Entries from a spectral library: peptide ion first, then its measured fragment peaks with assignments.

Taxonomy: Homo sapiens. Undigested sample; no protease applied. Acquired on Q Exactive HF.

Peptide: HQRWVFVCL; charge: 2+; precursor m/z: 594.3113
86.097	76	Imm-L/I
89.060	12	?
110.072	186	Imm-H
120.081	99	Imm-F
129.103	17	?
132.102	64	y1
133.086	13	?
136.076	27	?
155.093	21	?
172.079	17	?
189.106	19	?
201.124	14	?
203.085	39	internal VC
218.085	18	?
219.114	18	?
219.150	38	internal VF-CO
235.112	98	y2
247.144	30	internal VF
266.126	17	b2
422.228	16	b3
608.306	35	b4
679.380	208	a5
690.349	18	b5-NH3
707.375	378	b5
816.451	22	?
826.450	357	a6
837.417	11	b6-NH3
854.444	999	b6
922.500	53	y7
925.519	285	a7
953.513	400	b7
1012.533	29	?
1022.533	41	?
1032.548	11	?
1050.560	124	y8
1056.516	225	b8
1074.536	17	?
1187.617	121	p
Probability correct: 0.99

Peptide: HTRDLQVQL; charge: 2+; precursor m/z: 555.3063
84.045	123	Imm-Q-NH3
84.081	60	?
86.097	221	Imm-L/I
101.072	132	Imm-Q
102.055	13	?
102.092	45	?
110.072	248	Imm-H
117.102	11	?
120.081	31	?
129.066	12	?
129.103	89	?
132.102	46	y1
136.076	106	?
159.092	32	?
173.092	15	?
188.071	42	?
197.129	39	?
208.614	13	?
211.107	12	?
223.156	15	?
228.135	46	internal QV
231.098	10	?
239.114	15	b2
242.150	146	y2-H2O
243.134	108	y2-NH3
249.160	28	?
260.160	37	y2
299.139	14	?
302.198	11	?
311.675	14	?
343.259	11	?
402.729	12	?
412.234	13	?
425.238	44	?
425.730	112	b7^2
434.243	66	?
476.261	11	?
510.242	44	b4
546.300	12	p-H2O^2
595.326	13	?
623.325	36	b5
640.354	102	?
705.377	29	?
723.388	220	a6
733.378	149	b6-H2O
734.359	16	b6-NH3
751.385	999	b6
805.439	67	?
822.457	455	a7
824.444	10	?
832.441	94	b7-H2O
850.450	178	b7
882.336	12	?
924.799	10	?
955.515	12	y8-NH3
960.497	35	b8-H2O
972.547	81	y8
978.507	186	b8
1054.082	12	?
1113.329	12	?
Probability correct: 0.99

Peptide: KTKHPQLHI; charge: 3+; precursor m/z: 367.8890
84.045	96	Imm-Q-NH3
84.081	999	Imm-K-NH3
85.065	32	?
86.097	602	Imm-L/I
101.108	28	a1
102.055	37	?
104.053	26	?
110.072	433	Imm-H
112.048	22	?
115.087	29	?
120.081	113	?
129.102	471	?
132.102	109	y1
136.076	106	?
149.002	21	?
157.235	18	?
166.086	23	?
197.164	20	?
199.218	37	?
200.742	20	?
208.763	36	?
209.024	24	?
212.139	36	b2-H2O
221.092	29	?
223.003	372	?
223.155	26	?
224.503	19	?
224.637	45	?
226.119	99	?
230.150	75	b2
230.638	22	?
231.124	267	?
241.016	25	?
251.150	45	y2-H2O
261.272	21	?
269.161	135	y2
281.046	27	?
295.112	21	?
299.147	20	?
304.182	113	y5^2
315.962	21	?
321.919	81	?
339.201	35	internal PQL
344.936	263	?
349.198	116	?
350.160	30	?
357.229	28	?
363.188	26	?
382.245	35	y3
391.233	35	?
407.736	35	?
437.232	28	?
448.264	39	?
458.268	23	?
461.063	25	?
476.262	34	internal HPQL
479.009	43	?
486.268	40	?
487.972	23	?
488.285	33	?
494.271	27	?
565.591	29	?
607.357	240	y5
653.592	34	?
Probability correct: 0.99